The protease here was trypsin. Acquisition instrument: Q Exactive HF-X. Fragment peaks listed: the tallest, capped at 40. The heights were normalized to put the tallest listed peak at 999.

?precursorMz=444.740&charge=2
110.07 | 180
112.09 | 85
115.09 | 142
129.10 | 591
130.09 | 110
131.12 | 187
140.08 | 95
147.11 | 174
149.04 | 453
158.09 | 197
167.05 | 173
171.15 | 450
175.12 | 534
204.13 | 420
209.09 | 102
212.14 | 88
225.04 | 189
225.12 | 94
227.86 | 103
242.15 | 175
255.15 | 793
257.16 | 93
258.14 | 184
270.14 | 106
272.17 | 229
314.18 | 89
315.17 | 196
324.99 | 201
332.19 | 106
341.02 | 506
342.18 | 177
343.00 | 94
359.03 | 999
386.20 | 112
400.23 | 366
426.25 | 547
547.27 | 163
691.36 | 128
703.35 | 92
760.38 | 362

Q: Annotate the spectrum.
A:
  112.09 immonium R-NH3
  158.09 y1-NH3
  175.12 y1
  342.18 y3-NH3
  547.27 y5
  703.35 y7
  760.38 y8

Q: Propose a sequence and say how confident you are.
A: KGGVGMPSR
Match probability: 98%
Other possibilities: n/a

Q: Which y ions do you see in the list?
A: y1, y5, y7 and y8.

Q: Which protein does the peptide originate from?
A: Rho guanine nucleotide exchange factor 1 (ARHGEF1, Q92888), residues 302 to 310.

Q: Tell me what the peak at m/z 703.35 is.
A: For m/z 703.35, the assignment is y7: the last 7 residues (GVGMPSR), charge 1+.

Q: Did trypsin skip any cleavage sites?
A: The number of missed sites is 1: after K1.